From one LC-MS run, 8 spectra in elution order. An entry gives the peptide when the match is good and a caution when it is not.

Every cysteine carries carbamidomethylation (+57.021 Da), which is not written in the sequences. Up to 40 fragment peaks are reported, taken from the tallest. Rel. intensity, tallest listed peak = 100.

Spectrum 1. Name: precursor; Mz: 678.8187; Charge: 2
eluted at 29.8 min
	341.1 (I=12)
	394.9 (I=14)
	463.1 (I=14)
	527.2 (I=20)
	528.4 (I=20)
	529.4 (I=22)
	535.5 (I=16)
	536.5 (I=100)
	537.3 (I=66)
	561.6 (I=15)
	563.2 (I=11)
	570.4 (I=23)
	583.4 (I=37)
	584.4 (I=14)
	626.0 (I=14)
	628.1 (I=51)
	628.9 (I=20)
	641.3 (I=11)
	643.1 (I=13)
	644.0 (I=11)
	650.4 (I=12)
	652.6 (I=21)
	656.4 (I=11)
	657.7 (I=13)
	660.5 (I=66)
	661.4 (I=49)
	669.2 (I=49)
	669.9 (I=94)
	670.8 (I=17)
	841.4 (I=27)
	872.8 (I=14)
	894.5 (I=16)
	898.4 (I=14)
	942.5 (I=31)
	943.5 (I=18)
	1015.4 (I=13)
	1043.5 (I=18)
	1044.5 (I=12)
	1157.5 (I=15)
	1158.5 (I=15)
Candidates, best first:
  TPNTTNSLCGYK via the M+1 peak	secure
Mods: only the fixed ones
Chemical formula: C56H90N16O21S
Share of listed intensity explained: 26%
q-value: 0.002
Stretches of unproven order: N6-L8, C9-K12
What each peak is:
	341.1 (I=12) (unassigned)
	394.9 (I=14) (unassigned)
	463.1 (I=14) (unassigned)
	527.2 (I=20) (y4)
	528.4 (I=20) (unassigned)
	529.4 (I=22) (unassigned)
	535.5 (I=16) (unassigned)
	536.5 (I=100) (unassigned)
	537.3 (I=66) (unassigned)
	561.6 (I=15) (unassigned)
	563.2 (I=11) (unassigned)
	570.4 (I=23) (y10-18^2+)
	583.4 (I=37) (unassigned)
	584.4 (I=14) (unassigned)
	626.0 (I=14) (unassigned)
	628.1 (I=51) (y11^2+)
	628.9 (I=20) (unassigned)
	641.3 (I=11) (unassigned)
	643.1 (I=13) (unassigned)
	644.0 (I=11) (unassigned)
	650.4 (I=12) (unassigned)
	652.6 (I=21) (unassigned)
	656.4 (I=11) (unassigned)
	657.7 (I=13) (unassigned)
	660.5 (I=66) (unassigned)
	661.4 (I=49) (unassigned)
	669.2 (I=49) (precursor-18^2+)
	669.9 (I=94) (unassigned)
	670.8 (I=17) (unassigned)
	841.4 (I=27) (y7)
	872.8 (I=14) (unassigned)
	894.5 (I=16) (unassigned)
	898.4 (I=14) (unassigned)
	942.5 (I=31) (y8)
	943.5 (I=18) (y8 isotope)
	1015.4 (I=13) (unassigned)
	1043.5 (I=18) (y9)
	1044.5 (I=12) (y9 isotope)
	1157.5 (I=15) (y10)
	1158.5 (I=15) (unassigned)

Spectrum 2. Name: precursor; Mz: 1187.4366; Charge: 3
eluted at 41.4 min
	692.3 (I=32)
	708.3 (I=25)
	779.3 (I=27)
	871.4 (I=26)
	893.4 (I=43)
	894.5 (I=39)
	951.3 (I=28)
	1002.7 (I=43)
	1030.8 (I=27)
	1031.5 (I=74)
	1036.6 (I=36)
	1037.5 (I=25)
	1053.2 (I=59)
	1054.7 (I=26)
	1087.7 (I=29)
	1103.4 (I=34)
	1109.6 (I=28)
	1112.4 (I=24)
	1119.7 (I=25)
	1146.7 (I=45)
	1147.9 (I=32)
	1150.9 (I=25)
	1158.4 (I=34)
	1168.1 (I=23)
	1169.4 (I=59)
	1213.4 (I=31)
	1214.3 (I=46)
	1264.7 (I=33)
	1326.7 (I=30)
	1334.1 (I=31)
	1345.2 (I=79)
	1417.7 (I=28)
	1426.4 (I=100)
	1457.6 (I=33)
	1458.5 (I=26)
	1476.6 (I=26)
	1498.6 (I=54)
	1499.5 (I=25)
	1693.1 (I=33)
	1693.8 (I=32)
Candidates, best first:
  LDHNEVYCGSCYGSEESDDQCCNSCEEVR via the M+2 peak	probable
Mods: only the fixed ones
Chemical formula: C137H204N42O60S5
Share of listed intensity explained: 42%
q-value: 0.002
Stretches of unproven order: L1-V6, G9-C11, S14-E16, S17-D19, C25-V28
What each peak is:
	692.3 (I=32) (y5)
	708.3 (I=25) (b6)
	779.3 (I=27) (y6)
	871.4 (I=26) (b7)
	893.4 (I=43) (y7)
	894.5 (I=39) (unassigned)
	951.3 (I=28) (b16^2+)
	1002.7 (I=43) (y16^2+)
	1030.8 (I=27) (y17^2+)
	1031.5 (I=74) (unassigned)
	1036.6 (I=36) (unassigned)
	1037.5 (I=25) (unassigned)
	1053.2 (I=59) (unassigned)
	1054.7 (I=26) (unassigned)
	1087.7 (I=29) (unassigned)
	1103.4 (I=34) (unassigned)
	1109.6 (I=28) (b19^2+)
	1112.4 (I=24) (y18^2+)
	1119.7 (I=25) (unassigned)
	1146.7 (I=45) (unassigned)
	1147.9 (I=32) (unassigned)
	1150.9 (I=25) (unassigned)
	1158.4 (I=34) (b10-17)
	1168.1 (I=23) (unassigned)
	1169.4 (I=59) (unassigned)
	1213.4 (I=31) (y9)
	1214.3 (I=46) (unassigned)
	1264.7 (I=33) (y21^2+)
	1326.7 (I=30) (unassigned)
	1334.1 (I=31) (unassigned)
	1345.2 (I=79) (unassigned)
	1417.7 (I=28) (unassigned)
	1426.4 (I=100) (y23^2+)
	1457.6 (I=33) (unassigned)
	1458.5 (I=26) (unassigned)
	1476.6 (I=26) (unassigned)
	1498.6 (I=54) (b12)
	1499.5 (I=25) (b12 isotope)
	1693.1 (I=33) (b28^2+)
	1693.8 (I=32) (unassigned)

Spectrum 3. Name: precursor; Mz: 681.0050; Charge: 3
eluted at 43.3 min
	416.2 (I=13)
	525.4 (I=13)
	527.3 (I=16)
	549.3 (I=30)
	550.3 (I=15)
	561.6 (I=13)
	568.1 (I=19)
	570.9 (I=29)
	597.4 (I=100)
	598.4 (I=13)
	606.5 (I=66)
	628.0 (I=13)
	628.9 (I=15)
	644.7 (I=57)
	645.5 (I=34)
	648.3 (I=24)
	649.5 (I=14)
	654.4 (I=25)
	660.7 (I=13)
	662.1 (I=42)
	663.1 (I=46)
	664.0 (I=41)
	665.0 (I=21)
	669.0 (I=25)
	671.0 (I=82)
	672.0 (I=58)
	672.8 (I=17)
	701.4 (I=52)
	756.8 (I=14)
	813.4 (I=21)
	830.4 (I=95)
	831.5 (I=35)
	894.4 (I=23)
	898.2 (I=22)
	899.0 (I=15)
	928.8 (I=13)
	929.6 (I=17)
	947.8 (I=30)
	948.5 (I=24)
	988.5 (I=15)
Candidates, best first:
  AINSAHVEACSAEN(deam)GIGLVK	probable
Mods: deamidation on N14
Chemical formula: C85H141N25O31S
Share of listed intensity explained: 47%
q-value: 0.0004
Stretches of unproven order: A1-I2, N3-C10, N14-G15, G17-V19
What each peak is:
	416.2 (I=13) (y4)
	525.4 (I=13) (unassigned)
	527.3 (I=16) (b10^2+)
	549.3 (I=30) (unassigned)
	550.3 (I=15) (unassigned)
	561.6 (I=13) (unassigned)
	568.1 (I=19) (unassigned)
	570.9 (I=29) (b11^2+)
	597.4 (I=100) (b12-18^2+)
	598.4 (I=13) (unassigned)
	606.5 (I=66) (b12^2+)
	628.0 (I=13) (unassigned)
	628.9 (I=15) (unassigned)
	644.7 (I=57) (unassigned)
	645.5 (I=34) (unassigned)
	648.3 (I=24) (unassigned)
	649.5 (I=14) (unassigned)
	654.4 (I=25) (unassigned)
	660.7 (I=13) (unassigned)
	662.1 (I=42) (unassigned)
	663.1 (I=46) (unassigned)
	664.0 (I=41) (unassigned)
	665.0 (I=21) (unassigned)
	669.0 (I=25) (unassigned)
	671.0 (I=82) (b13^2+)
	672.0 (I=58) (unassigned)
	672.8 (I=17) (unassigned)
	701.4 (I=52) (y7)
	756.8 (I=14) (b15^2+)
	813.4 (I=21) (b16^2+ or y8-17)
	830.4 (I=95) (y8)
	831.5 (I=35) (y8 isotope)
	894.4 (I=23) (unassigned)
	898.2 (I=22) (unassigned)
	899.0 (I=15) (unassigned)
	928.8 (I=13) (y18^2+)
	929.6 (I=17) (unassigned)
	947.8 (I=30) (b19^2+)
	948.5 (I=24) (unassigned)
	988.5 (I=15) (y10)

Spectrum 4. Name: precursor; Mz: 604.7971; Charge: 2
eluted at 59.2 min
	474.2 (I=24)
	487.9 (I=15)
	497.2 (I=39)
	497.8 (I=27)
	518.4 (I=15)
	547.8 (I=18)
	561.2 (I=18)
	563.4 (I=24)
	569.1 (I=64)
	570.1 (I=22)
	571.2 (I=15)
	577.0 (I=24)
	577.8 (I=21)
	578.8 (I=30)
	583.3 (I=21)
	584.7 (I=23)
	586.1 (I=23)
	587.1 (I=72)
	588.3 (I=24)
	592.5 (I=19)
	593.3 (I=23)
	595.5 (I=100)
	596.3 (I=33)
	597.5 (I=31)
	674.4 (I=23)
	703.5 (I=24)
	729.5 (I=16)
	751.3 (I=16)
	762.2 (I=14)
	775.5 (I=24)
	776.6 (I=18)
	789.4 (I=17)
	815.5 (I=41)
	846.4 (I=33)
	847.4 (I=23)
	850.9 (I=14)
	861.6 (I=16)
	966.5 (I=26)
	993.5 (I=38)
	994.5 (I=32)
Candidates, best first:
  VDFGDIDGLEK via the M+1 peak	secure
Mods: none
Chemical formula: C53H82N12O20
Share of listed intensity explained: 26%
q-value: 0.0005
Stretches of unproven order: V1-D2, G8-K11
What each peak is:
	474.2 (I=24) (unassigned)
	487.9 (I=15) (unassigned)
	497.2 (I=39) (y9^2+)
	497.8 (I=27) (unassigned)
	518.4 (I=15) (unassigned)
	547.8 (I=18) (unassigned)
	561.2 (I=18) (y5)
	563.4 (I=24) (unassigned)
	569.1 (I=64) (unassigned)
	570.1 (I=22) (unassigned)
	571.2 (I=15) (unassigned)
	577.0 (I=24) (unassigned)
	577.8 (I=21) (unassigned)
	578.8 (I=30) (unassigned)
	583.3 (I=21) (unassigned)
	584.7 (I=23) (unassigned)
	586.1 (I=23) (unassigned)
	587.1 (I=72) (unassigned)
	588.3 (I=24) (unassigned)
	592.5 (I=19) (unassigned)
	593.3 (I=23) (unassigned)
	595.5 (I=100) (precursor-18^2+)
	596.3 (I=33) (unassigned)
	597.5 (I=31) (unassigned)
	674.4 (I=23) (y6)
	703.5 (I=24) (unassigned)
	729.5 (I=16) (unassigned)
	751.3 (I=16) (unassigned)
	762.2 (I=14) (b7)
	775.5 (I=24) (unassigned)
	776.6 (I=18) (unassigned)
	789.4 (I=17) (y7)
	815.5 (I=41) (unassigned)
	846.4 (I=33) (y8)
	847.4 (I=23) (unassigned)
	850.9 (I=14) (unassigned)
	861.6 (I=16) (unassigned)
	966.5 (I=26) (unassigned)
	993.5 (I=38) (y9)
	994.5 (I=32) (unassigned)

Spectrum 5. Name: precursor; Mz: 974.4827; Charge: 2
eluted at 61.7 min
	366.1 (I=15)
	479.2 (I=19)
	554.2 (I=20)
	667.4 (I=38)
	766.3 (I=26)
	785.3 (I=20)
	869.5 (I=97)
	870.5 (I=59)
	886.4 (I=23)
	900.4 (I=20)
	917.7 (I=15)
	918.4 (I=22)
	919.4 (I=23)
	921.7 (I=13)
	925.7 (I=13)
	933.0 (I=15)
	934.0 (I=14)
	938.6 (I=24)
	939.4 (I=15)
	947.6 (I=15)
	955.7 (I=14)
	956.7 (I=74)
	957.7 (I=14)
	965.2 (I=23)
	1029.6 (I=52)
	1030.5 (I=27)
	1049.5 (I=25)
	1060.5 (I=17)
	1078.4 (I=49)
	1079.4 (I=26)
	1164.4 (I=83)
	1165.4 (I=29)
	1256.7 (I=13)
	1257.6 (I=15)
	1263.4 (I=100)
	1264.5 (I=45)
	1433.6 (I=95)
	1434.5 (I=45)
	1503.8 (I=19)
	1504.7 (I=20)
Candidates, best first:
  ACIVSCGGLCPGLNTVIR via the M+1 peak	probable
Mods: only the fixed ones
Chemical formula: C80H139N25O25S3
Share of listed intensity explained: 36%
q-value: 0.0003
Stretches of unproven order: C2-V4, S5-C6, G7-L9, P11-R18
What each peak is:
	366.1 (I=15) (unassigned)
	479.2 (I=19) (unassigned)
	554.2 (I=20) (unassigned)
	667.4 (I=38) (unassigned)
	766.3 (I=26) (unassigned)
	785.3 (I=20) (unassigned)
	869.5 (I=97) (y8)
	870.5 (I=59) (y8 isotope)
	886.4 (I=23) (unassigned)
	900.4 (I=20) (b9-18)
	917.7 (I=15) (unassigned)
	918.4 (I=22) (b9)
	919.4 (I=23) (unassigned)
	921.7 (I=13) (unassigned)
	925.7 (I=13) (unassigned)
	933.0 (I=15) (unassigned)
	934.0 (I=14) (unassigned)
	938.6 (I=24) (y17^2+)
	939.4 (I=15) (unassigned)
	947.6 (I=15) (unassigned)
	955.7 (I=14) (unassigned)
	956.7 (I=74) (unassigned)
	957.7 (I=14) (unassigned)
	965.2 (I=23) (precursor-18^2+)
	1029.6 (I=52) (y9)
	1030.5 (I=27) (y9 isotope)
	1049.5 (I=25) (unassigned)
	1060.5 (I=17) (b10-18)
	1078.4 (I=49) (b10)
	1079.4 (I=26) (b10 isotope)
	1164.4 (I=83) (unassigned)
	1165.4 (I=29) (unassigned)
	1256.7 (I=13) (y12)
	1257.6 (I=15) (unassigned)
	1263.4 (I=100) (unassigned)
	1264.5 (I=45) (unassigned)
	1433.6 (I=95) (unassigned)
	1434.5 (I=45) (unassigned)
	1503.8 (I=19) (y14)
	1504.7 (I=20) (y14 isotope)

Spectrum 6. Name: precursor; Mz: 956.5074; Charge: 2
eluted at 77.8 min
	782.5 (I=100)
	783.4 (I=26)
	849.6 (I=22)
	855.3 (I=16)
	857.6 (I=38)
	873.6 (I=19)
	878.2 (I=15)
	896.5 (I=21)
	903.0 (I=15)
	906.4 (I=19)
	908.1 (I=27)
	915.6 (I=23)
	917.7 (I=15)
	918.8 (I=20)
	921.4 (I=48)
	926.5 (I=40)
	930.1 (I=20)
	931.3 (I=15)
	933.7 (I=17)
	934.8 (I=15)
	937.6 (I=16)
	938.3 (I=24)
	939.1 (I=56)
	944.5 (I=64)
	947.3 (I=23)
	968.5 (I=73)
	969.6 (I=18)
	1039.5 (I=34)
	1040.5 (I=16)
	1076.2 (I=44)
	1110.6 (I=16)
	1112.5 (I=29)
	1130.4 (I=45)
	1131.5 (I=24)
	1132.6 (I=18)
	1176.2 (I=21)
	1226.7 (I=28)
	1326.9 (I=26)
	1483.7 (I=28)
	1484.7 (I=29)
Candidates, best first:
  TICALGDAAAWPVQGLIR	probable
Mods: only the fixed ones
Chemical formula: C85H138N24O24S
Share of listed intensity explained: 49%
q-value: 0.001
Specificity: one end was not made by the enzyme
Stretches of unproven order: T1-I2, C3-A8, P12-R18
What each peak is:
	782.5 (I=100) (y7)
	783.4 (I=26) (y7 isotope)
	849.6 (I=22) (y16^2+)
	855.3 (I=16) (b9-18)
	857.6 (I=38) (unassigned)
	873.6 (I=19) (b9)
	878.2 (I=15) (unassigned)
	896.5 (I=21) (unassigned)
	903.0 (I=15) (unassigned)
	906.4 (I=19) (unassigned)
	908.1 (I=27) (unassigned)
	915.6 (I=23) (unassigned)
	917.7 (I=15) (unassigned)
	918.8 (I=20) (unassigned)
	921.4 (I=48) (unassigned)
	926.5 (I=40) (b10-18)
	930.1 (I=20) (unassigned)
	931.3 (I=15) (unassigned)
	933.7 (I=17) (unassigned)
	934.8 (I=15) (unassigned)
	937.6 (I=16) (unassigned)
	938.3 (I=24) (unassigned)
	939.1 (I=56) (unassigned)
	944.5 (I=64) (b10)
	947.3 (I=23) (precursor-18^2+)
	968.5 (I=73) (y8)
	969.6 (I=18) (y8 isotope)
	1039.5 (I=34) (y9)
	1040.5 (I=16) (y9 isotope)
	1076.2 (I=44) (unassigned)
	1110.6 (I=16) (y10)
	1112.5 (I=29) (b11-18)
	1130.4 (I=45) (b11)
	1131.5 (I=24) (b11 isotope)
	1132.6 (I=18) (unassigned)
	1176.2 (I=21) (unassigned)
	1226.7 (I=28) (unassigned)
	1326.9 (I=26) (unassigned)
	1483.7 (I=28) (unassigned)
	1484.7 (I=29) (unassigned)

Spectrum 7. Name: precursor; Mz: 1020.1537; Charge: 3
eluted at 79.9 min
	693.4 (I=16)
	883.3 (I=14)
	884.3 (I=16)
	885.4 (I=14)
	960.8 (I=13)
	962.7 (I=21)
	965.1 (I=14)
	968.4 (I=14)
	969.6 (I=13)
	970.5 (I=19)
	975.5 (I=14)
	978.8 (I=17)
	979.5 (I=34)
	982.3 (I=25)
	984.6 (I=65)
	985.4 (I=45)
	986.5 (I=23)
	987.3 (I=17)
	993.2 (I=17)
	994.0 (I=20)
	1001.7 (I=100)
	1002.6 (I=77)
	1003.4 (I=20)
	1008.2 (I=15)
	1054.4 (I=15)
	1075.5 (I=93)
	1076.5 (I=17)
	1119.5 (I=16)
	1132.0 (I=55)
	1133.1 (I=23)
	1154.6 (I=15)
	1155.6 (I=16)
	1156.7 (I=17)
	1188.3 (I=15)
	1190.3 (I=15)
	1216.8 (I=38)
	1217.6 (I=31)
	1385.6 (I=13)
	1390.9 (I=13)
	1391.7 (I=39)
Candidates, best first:
  LYSNFGLLFPYGHEDLAVCEDVDQVR via the M+2 peak	favoured
What each peak is:
	693.4 (I=16) (unassigned)
	883.3 (I=14) (unassigned)
	884.3 (I=16) (unassigned)
	885.4 (I=14) (unassigned)
	960.8 (I=13) (unassigned)
	962.7 (I=21) (unassigned)
	965.1 (I=14) (unassigned)
	968.4 (I=14) (unassigned)
	969.6 (I=13) (unassigned)
	970.5 (I=19) (unassigned)
	975.5 (I=14) (unassigned)
	978.8 (I=17) (unassigned)
	979.5 (I=34) (unassigned)
	982.3 (I=25) (unassigned)
	984.6 (I=65) (unassigned)
	985.4 (I=45) (unassigned)
	986.5 (I=23) (unassigned)
	987.3 (I=17) (unassigned)
	993.2 (I=17) (unassigned)
	994.0 (I=20) (unassigned)
	1001.7 (I=100) (y17^2+)
	1002.6 (I=77) (unassigned)
	1003.4 (I=20) (unassigned)
	1008.2 (I=15) (unassigned)
	1054.4 (I=15) (unassigned)
	1075.5 (I=93) (y18^2+)
	1076.5 (I=17) (unassigned)
	1119.5 (I=16) (y9)
	1132.0 (I=55) (unassigned)
	1133.1 (I=23) (unassigned)
	1154.6 (I=15) (b20-18^2+)
	1155.6 (I=16) (unassigned)
	1156.7 (I=17) (unassigned)
	1188.3 (I=15) (y20^2+)
	1190.3 (I=15) (y10)
	1216.8 (I=38) (y21^2+)
	1217.6 (I=31) (unassigned)
	1385.6 (I=13) (unassigned)
	1390.9 (I=13) (y24^2+)
	1391.7 (I=39) (unassigned)

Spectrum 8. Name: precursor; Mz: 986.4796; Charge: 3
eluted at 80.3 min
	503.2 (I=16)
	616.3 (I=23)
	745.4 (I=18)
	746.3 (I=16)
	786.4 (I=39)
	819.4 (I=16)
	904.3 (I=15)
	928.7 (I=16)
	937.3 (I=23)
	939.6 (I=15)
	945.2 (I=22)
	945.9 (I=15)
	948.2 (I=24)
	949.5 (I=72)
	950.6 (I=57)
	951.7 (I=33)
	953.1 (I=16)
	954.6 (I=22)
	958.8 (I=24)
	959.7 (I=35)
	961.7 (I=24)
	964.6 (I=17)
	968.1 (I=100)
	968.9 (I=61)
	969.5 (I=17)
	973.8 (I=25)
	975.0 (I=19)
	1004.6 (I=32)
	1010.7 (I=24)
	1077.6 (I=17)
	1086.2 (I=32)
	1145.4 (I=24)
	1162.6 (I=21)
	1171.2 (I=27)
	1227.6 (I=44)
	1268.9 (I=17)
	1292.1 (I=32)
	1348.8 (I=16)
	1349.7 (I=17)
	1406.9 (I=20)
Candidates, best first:
  SEGFLQTIKDEEGEGCNIYGILEINK via the M+1 peak	probable
Mods: only the fixed ones
Chemical formula: C128H202N32O46S
Share of listed intensity explained: 46%
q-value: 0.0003
Stretches of unproven order: S1-F4, L5-N17, G20-I21, N25-K26
What each peak is:
	503.2 (I=16) (y4)
	616.3 (I=23) (y5)
	745.4 (I=18) (b7-18)
	746.3 (I=16) (unassigned)
	786.4 (I=39) (y7)
	819.4 (I=16) (unassigned)
	904.3 (I=15) (unassigned)
	928.7 (I=16) (unassigned)
	937.3 (I=23) (unassigned)
	939.6 (I=15) (unassigned)
	945.2 (I=22) (unassigned)
	945.9 (I=15) (unassigned)
	948.2 (I=24) (b17^2+)
	949.5 (I=72) (y8)
	950.6 (I=57) (unassigned)
	951.7 (I=33) (unassigned)
	953.1 (I=16) (unassigned)
	954.6 (I=22) (unassigned)
	958.8 (I=24) (unassigned)
	959.7 (I=35) (unassigned)
	961.7 (I=24) (unassigned)
	964.6 (I=17) (unassigned)
	968.1 (I=100) (y17-18^2+)
	968.9 (I=61) (unassigned)
	969.5 (I=17) (unassigned)
	973.8 (I=25) (unassigned)
	975.0 (I=19) (unassigned)
	1004.6 (I=32) (b18^2+ or b9)
	1010.7 (I=24) (unassigned)
	1077.6 (I=17) (unassigned)
	1086.2 (I=32) (b19^2+)
	1145.4 (I=24) (unassigned)
	1162.6 (I=21) (unassigned)
	1171.2 (I=27) (b21^2+)
	1227.6 (I=44) (b22^2+)
	1268.9 (I=17) (y22^2+)
	1292.1 (I=32) (b23^2+)
	1348.8 (I=16) (b24^2+)
	1349.7 (I=17) (a12)
	1406.9 (I=20) (unassigned)

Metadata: The digestion used trypsin. These are CID spectra. Fragment masses are of low resolution, good to about 0.5 m/z.